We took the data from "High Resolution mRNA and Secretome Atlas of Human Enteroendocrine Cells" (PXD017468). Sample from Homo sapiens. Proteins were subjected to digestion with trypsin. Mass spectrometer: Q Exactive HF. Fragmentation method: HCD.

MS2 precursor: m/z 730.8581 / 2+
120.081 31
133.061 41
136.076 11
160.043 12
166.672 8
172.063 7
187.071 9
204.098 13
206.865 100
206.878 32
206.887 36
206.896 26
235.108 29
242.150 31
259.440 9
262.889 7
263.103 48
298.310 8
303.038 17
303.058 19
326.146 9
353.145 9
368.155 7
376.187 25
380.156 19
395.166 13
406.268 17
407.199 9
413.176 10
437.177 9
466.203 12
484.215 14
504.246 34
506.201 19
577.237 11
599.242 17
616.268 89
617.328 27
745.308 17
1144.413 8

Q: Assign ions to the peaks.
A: y1 +N = 133.061, y2 +A = 204.098, y8 = 616.268, y9 +E = 745.308, b2 +DF = 263.103, b3 +L = 376.187, b4 +Q = 504.246, b5 +L = 617.328, y2-NH3 = 187.071, y8-NH3 = 599.242, a2 = 235.108, internal LQ = 242.150, internal PGGGG = 326.146, internal PGGGGS = 413.176, imm. F = 120.081

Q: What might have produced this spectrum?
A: DFLQLVEPGGGGSAN [99%]